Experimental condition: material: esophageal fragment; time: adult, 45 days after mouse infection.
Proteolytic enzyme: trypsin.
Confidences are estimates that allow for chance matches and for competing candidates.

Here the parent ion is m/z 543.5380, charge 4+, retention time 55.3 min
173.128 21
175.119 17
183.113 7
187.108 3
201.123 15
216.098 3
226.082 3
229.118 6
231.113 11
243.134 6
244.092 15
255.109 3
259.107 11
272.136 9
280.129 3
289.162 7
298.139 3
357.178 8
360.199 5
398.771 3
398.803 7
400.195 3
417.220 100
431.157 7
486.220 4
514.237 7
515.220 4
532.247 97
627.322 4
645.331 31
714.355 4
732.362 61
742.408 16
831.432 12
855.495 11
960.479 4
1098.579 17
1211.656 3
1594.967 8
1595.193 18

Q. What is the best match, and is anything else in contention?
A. KKLEQDINELEVSLDGANR (0.99)

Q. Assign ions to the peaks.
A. 175.119 y1+ +R | 289.162 y2+ +N | 360.199 y3+ +A | 417.220 y4+ +G | 532.247 y5+ +D | 645.331 y6+ +L | 732.362 y7+ +S | 831.432 y8+ +V | 960.479 y9+ +E | 742.408 b6+ | 855.495 b7+ +I | 1098.579 b9+ +NE | 1211.656 b10+ +L | 272.136 y2-NH3+ | 400.195 y4-NH3+ | 514.237 y5-H2O+ | 515.220 y5-NH3+ | 627.322 y6-H2O+ | 714.355 y7-H2O+ | 173.128 int(SL-CO) | 183.113 int(SL-H2O) | 187.108 int(VS) | 201.123 int(SL) | 216.098 int(QD-CO) | 229.118 int(DI) | 243.134 int(LE) | 244.092 int(QD) | 357.178 int(QDI) | 486.220 int(LEQD)

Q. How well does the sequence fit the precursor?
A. Computed m/z 543.5380, giving 0.0 ppm error.